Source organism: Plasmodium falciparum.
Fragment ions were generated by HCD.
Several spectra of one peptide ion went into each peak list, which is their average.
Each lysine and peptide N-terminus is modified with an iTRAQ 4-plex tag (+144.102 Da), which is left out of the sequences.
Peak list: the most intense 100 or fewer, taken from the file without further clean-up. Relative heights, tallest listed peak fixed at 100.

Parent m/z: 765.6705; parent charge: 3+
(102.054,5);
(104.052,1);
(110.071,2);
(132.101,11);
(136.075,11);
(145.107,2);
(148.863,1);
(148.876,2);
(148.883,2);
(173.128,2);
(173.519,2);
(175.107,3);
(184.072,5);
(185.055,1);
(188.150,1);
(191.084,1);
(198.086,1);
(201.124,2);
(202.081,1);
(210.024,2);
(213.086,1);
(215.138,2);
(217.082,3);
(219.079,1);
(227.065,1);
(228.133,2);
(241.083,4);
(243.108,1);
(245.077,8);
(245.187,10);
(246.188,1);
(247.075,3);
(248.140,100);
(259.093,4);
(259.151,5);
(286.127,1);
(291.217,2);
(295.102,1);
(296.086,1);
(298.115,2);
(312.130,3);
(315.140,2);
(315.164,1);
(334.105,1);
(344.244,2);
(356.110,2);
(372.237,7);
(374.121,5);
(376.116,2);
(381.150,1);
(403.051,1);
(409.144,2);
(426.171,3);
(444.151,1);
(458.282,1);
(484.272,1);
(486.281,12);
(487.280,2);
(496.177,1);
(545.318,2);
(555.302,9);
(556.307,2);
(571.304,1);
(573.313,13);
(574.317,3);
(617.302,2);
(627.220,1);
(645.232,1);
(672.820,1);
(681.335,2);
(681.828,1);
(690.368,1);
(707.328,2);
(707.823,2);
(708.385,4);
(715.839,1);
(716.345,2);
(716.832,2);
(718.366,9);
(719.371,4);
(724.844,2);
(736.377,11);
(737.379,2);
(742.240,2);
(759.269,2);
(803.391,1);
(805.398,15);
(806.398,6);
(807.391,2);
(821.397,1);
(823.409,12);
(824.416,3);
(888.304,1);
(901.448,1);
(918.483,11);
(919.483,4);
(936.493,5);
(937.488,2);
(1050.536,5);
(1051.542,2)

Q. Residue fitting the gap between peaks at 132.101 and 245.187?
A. Observed 113.086, residue mass 113.084, matched to leucine or isoleucine (L/I).

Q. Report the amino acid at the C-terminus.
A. It is leucine or isoleucine (L/I).

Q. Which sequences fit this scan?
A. NINSYSINS[+79.9663]NQSMDEELL [95%]

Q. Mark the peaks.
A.
imm(E): 102.054
imm(M): 104.052
y1: 132.101
imm(Y): 136.075
tag ion: 145.107
y2: 245.187
y2 M+1: 246.188
b1: 259.151
internal INS: 315.164
internal SMD: 334.105
a2: 344.244
internal DEE-H2O: 356.110
b2: 372.237
internal DEE: 374.121
internal MDE: 376.116
a3: 458.282
b3: 486.281
b3 M+1: 487.280
a4: 545.318
b4-H2O: 555.302
b4-H2O M+1: 556.307
b4: 573.313
b4 M+1: 574.317
a5: 708.385
b5-H2O: 718.366
b5-H2O M+1: 719.371
b5: 736.377
b5 M+1: 737.379
b6-H2O: 805.398
b6-H2O M+1: 806.398
b6-H2O M+2: 807.391
b6: 823.409
b6 M+1: 824.416
b7-H2O: 918.483
b7-H2O M+1: 919.483
b7: 936.493
b7 M+1: 937.488
b8: 1050.536
b8 M+1: 1051.542

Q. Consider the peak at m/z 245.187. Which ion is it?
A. The peak at m/z 245.187 is y2: the last 2 residues (LL), charge 1+.

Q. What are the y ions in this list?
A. y1 and y2.

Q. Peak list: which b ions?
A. b1, b2, b3, b4, b5, b6, b7 and b8.